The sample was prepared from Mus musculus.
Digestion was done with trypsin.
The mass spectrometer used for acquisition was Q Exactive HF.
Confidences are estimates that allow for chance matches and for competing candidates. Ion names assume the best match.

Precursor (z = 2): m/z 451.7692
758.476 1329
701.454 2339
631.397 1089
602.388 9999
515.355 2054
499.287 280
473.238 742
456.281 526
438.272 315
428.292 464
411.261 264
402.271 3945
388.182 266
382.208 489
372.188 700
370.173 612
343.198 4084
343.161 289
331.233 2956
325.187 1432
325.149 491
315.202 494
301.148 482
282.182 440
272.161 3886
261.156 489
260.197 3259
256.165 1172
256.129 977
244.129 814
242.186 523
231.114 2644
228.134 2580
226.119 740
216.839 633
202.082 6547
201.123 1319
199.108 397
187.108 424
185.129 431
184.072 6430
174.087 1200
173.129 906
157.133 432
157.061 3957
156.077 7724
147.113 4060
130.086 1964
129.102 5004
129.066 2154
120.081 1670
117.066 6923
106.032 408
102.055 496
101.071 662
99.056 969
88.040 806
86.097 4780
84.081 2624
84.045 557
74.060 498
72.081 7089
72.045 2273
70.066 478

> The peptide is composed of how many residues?
9 residues.

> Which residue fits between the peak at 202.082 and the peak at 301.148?
gap=99.066; residue=valine (V); residue mass=99.068

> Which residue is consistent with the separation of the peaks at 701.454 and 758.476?
The gap is 57.022, which matches glycine (G), residue mass 57.021.

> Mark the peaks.
Imm-V	72.081
Imm-K-17	84.081
Imm-L/I	86.097
a1	117.066
y1-18	129.102
y1-17	130.086
y1	147.113
int. LA-28	157.133
int. SL-28	173.129
a2	174.087
b2-18	184.072
int. LA	185.129
int. VS	187.108
int. SL	201.123
b2	202.082
int. GVS-18	226.119
y2-18	242.186
int. GVS	244.129
int. LAA	256.165
y2	260.197
int. SLA	272.161
b3	301.148
y3	331.233
int. SLAA	343.198
b4-18	370.173
b4	388.182
y4	402.271
y5	515.355
y6	602.388
y7	701.454
y8	758.476

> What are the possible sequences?
(+57.02)-SGVSLAALK [high]

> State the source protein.
Histone H1.2 (H1-2, P15864), residues 55 to 63 (shared; other genes: 3).

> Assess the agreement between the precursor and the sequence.
Calculated m/z: 451.7689; error: +0.6 ppm.

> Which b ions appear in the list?
b2, b3 and b4.